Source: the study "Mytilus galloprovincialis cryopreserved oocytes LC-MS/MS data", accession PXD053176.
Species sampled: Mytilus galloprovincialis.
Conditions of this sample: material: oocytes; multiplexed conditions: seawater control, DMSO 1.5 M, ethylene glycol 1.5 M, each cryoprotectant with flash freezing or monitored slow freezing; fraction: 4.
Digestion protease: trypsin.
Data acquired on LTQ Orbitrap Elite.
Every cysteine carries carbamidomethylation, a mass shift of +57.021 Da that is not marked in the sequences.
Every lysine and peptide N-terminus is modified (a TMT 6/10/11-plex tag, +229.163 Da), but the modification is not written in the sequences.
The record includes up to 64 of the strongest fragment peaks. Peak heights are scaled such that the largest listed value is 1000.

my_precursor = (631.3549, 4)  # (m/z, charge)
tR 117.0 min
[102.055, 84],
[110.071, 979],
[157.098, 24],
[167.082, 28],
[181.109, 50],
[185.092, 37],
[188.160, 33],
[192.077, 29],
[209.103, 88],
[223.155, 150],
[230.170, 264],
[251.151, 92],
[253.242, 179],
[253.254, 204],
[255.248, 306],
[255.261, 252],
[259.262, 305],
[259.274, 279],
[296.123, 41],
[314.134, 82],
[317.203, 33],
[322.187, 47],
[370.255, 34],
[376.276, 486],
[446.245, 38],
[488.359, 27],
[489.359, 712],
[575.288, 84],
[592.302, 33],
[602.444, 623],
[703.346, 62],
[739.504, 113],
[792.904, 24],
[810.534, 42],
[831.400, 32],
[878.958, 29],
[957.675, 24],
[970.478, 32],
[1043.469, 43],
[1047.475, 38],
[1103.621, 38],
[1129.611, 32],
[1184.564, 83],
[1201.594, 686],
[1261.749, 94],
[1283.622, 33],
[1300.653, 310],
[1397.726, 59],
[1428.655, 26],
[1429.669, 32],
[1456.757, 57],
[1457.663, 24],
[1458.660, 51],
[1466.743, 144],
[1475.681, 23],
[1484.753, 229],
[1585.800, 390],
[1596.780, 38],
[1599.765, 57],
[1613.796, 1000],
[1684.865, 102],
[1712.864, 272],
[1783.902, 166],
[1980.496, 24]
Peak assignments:
376.276,y1
489.359,y2
602.444,y3
739.504,y4
370.255,y4(2+)
810.534,y5
317.203,b1
446.245,b2
575.288,b3
703.346,b4
831.400,b5
1201.594,b8
1397.726,b10
1484.753,b11
1613.796,b12
1712.864,b13
1783.902,b14
970.478,b6-17
1184.564,b8-17
592.302,b8-18(2+)
1466.743,b11-18
1596.780,b12-17
1456.757,a11
1585.800,a12
1684.865,a13
157.098,int(PS-28)
167.082,int(PS-18)
181.109,int(AH-28)
185.092,int(PS)
209.103,int(AH)
223.155,int(HL-28)
251.151,int(HL)
296.123,int(PSE-18)
314.134,int(PSE)
322.187,int(AHL)
102.055,immonium E
110.071,immonium H
230.170,whole tag
Call: SEEQQRVDVPSEVAHLIK, secure
Mods: only the fixed ones
Molecular formula: C104[13C]8H186N28[15N]2O35
Explained intensity: 75%
From protein: Vitellogenin (MGAL_10B083961, A0A8B6F3S5)
Residues: 1914-1931
Measured neutral mass: 2521.390 Da